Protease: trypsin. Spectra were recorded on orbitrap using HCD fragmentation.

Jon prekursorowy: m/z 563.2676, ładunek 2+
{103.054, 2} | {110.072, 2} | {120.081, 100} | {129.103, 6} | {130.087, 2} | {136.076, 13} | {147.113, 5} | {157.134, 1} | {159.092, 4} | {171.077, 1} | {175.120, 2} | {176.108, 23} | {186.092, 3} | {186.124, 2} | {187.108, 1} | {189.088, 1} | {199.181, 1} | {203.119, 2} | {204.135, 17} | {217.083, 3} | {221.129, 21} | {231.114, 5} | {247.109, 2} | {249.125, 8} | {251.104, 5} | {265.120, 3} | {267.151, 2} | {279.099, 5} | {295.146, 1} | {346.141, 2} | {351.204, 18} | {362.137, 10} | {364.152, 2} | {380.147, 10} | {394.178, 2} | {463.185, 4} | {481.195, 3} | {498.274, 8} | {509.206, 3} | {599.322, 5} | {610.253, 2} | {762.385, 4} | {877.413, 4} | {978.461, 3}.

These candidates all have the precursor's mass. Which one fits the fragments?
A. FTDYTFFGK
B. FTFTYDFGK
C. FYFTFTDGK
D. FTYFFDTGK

Option A.

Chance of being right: 0.99
Peak assignments: 120.081 -> immonium F, 129.103 -> y1-H2O, 130.087 -> y1-NH3, 136.076 -> immonium Y, 147.113 -> y1, 186.124 -> y2-H2O, 187.108 -> y2-NH3, 189.088 -> int. TD-CO, 204.135 -> y2, 217.083 -> int. TD, 221.129 -> a2, 231.114 -> b2-H2O, 247.109 -> int. YT-H2O, 249.125 -> b2, 251.104 -> int. DY-CO, 265.120 -> int. YT, 267.151 -> int. FF-CO, 279.099 -> int. DY, 295.146 -> int. FF, 346.141 -> b3-H2O, 351.204 -> y3, 362.137 -> int. TDY-H2O, 364.152 -> b3, 380.147 -> int. TDY, 481.195 -> int. TDYT, 498.274 -> y4, 509.206 -> b4-H2O, 599.322 -> y5, 610.253 -> b5-H2O, 762.385 -> y6, 877.413 -> y7, 978.461 -> y8